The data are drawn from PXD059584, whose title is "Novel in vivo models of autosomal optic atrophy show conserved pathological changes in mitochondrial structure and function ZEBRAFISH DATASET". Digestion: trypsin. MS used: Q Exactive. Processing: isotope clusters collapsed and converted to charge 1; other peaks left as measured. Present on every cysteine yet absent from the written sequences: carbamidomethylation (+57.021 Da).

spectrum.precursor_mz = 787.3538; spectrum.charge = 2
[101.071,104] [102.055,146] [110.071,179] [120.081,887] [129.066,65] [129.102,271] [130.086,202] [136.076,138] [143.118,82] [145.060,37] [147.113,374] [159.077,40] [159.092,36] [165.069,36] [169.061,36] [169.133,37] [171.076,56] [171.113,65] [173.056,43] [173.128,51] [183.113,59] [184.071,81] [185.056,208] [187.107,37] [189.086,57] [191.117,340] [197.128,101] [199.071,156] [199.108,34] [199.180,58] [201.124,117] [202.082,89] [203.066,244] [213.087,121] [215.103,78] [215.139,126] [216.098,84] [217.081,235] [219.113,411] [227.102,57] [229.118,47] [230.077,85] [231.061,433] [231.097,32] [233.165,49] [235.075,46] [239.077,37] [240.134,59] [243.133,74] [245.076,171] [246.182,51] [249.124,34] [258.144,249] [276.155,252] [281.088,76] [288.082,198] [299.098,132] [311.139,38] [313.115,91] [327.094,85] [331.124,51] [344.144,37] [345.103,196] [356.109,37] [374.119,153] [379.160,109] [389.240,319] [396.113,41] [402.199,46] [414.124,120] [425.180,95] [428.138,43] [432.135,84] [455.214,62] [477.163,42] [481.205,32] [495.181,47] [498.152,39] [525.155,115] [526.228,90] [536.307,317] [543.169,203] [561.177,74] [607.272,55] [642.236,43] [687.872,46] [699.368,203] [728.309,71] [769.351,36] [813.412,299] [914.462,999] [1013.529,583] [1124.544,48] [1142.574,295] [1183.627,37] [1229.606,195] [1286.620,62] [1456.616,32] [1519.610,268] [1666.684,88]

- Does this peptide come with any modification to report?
  Negative.

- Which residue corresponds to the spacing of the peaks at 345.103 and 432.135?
  Between the peaks lies a gap of 87.032, matching serine (S), for which the residue mass is 87.032.

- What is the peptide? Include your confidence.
  1. DDGGSEVTNYFLEK (99%)

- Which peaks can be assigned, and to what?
  102.055: imm(E)
120.081: imm(F)
129.102: y_1-H2O
130.086: y_1-NH3
136.076: imm(Y)
145.060: internal GS
147.113: y_1
173.056: internal DG
173.128: internal VT-CO
183.113: internal VT-H2O
184.071: internal GGS-H2O
189.086: internal SE-CO
199.071: internal SE-H2O
201.124: internal VT
202.082: internal GGS
203.066: a_2
215.139: internal LE-CO
216.098: internal TN
217.081: internal SE
229.118: internal EV
230.077: internal DGG
231.061: b_2
243.133: internal LE
258.144: y_2-H2O
276.155: y_2
288.082: b_3
311.139: internal YF
327.094: b_4-H2O
331.124: internal GGSE
345.103: b_4
379.160: internal TNY
389.240: y_3
414.124: b_5-H2O
425.180: internal NYF
432.135: b_5
526.228: internal TNYF
536.307: y_4
543.169: b_6-H2O
561.177: b_6
642.236: b_7-H2O
699.368: y_5
813.412: y_6
914.462: y_7
1013.529: y_8
1142.574: y_9
1229.606: y_10
1286.620: y_11

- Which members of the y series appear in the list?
  y1, y2, y3, y4, y5, y6, y7, y8, y9, y10 and y11.

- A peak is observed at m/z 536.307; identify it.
  The ion at m/z 536.307 is y_4, corresponding to the last 4 residues (FLEK), charge 1+.

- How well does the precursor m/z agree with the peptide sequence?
  -0.8 ppm, based on a calculated m/z of 787.3545.